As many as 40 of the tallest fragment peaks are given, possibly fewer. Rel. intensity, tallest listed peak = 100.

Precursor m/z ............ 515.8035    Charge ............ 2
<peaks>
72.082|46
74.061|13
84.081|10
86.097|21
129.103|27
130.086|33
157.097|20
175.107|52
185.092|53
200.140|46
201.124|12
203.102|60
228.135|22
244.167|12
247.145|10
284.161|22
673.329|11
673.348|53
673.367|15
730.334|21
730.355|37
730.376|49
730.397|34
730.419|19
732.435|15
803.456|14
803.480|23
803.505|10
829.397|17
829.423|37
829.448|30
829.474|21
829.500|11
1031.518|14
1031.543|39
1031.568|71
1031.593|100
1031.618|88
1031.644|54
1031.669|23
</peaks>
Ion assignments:
- 74.061: imm T
- 84.081: imm K-NH3
- 86.097: imm L/I
- 200.140: a2
- 228.135: b2
- 732.435: y6
- 803.480: y7
Rank 1: NLAKQSITR (prob. 90%)
Monoisotopic mass: 1029.5931 Da
Precursor error: -0.6 ppm
Matched intensity: 12%
Bond coverage: 2 of 8
Protein: Neuronal vesicle trafficking-associated protein 1 (NSG1, P42857)
Protein positions: 151-159
Species: Homo sapiens
Precursor neutral mass: 1029.592 Da

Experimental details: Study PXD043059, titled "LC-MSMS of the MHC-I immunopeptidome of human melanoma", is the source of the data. Species of origin: Homo sapiens. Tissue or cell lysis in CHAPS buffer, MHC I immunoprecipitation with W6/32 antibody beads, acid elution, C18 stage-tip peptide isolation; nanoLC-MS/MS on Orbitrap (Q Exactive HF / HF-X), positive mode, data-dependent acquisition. Experimental condition: extract: MHC class I immunoprecipitated peptides. Was there a digestion step? No, the peptides were measured without protease treatment.